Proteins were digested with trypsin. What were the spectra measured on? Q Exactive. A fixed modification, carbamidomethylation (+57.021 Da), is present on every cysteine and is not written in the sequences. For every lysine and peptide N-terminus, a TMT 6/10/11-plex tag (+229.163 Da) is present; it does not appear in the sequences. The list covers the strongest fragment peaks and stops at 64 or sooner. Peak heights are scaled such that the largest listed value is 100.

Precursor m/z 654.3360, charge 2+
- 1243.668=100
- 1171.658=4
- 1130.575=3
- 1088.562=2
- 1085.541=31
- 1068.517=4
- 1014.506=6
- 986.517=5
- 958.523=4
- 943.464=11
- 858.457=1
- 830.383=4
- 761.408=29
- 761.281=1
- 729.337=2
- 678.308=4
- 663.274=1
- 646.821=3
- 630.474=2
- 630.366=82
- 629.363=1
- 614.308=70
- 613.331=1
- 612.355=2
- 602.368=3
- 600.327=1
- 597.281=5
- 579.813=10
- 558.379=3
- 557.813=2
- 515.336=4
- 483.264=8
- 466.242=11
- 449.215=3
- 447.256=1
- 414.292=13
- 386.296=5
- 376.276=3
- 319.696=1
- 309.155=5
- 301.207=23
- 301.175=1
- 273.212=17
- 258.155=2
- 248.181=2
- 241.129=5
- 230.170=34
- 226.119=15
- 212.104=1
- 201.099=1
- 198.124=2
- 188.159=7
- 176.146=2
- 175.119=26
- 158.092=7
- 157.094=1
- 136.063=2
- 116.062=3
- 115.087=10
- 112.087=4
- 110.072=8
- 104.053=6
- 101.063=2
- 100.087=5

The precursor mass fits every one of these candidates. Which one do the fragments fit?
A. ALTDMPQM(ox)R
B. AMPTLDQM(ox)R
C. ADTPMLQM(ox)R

Option: A; peptide: ALTDMPQM(ox)R. Matched ions (b and y): 9 for A, 4 for B and 4 for C.

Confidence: high, 99%
Fragment ions:
175.119 y1
678.308 y5
301.207 b1
414.292 b2
515.336 b3
630.366 b4
761.408 b5
858.457 b6
986.517 b7
158.092 y1-NH3
258.155 y2-CH4SO
483.264 y4-CH4SO
614.308 y5-CH4SO
729.337 y6-CH4SO
830.383 y7-CH4SO
943.464 y8-CH4SO
612.355 b4-H2O
273.212 a1
386.296 a2
602.368 a4
958.523 a7
104.053 immonium M
112.087 immonium R-NH3
230.170 whole tag